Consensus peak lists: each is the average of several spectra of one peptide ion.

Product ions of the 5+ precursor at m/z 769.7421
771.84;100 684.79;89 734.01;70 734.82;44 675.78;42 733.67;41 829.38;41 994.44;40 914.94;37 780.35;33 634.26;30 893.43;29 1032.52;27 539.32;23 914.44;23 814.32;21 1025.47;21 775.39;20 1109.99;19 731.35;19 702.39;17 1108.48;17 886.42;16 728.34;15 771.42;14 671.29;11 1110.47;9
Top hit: HTEVAFDHSAGDTVC(+57.02)TEC(+57.02)GLVLEAHSVDETSEWR
Confidence: 60%
Ion assignments: 1108.48 [y9] | 829.38 [y14 2+] | 914.44 [y16 2+] | 994.44 [y17 2+] | 634.26 [b12 2+] | 684.79 [b13 2+] | 675.78 [b13-H2O 2+] | 914.94 [y16 2+ isotope]

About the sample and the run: The analysed material came from Zea mays. Acquired with CID fragmentation.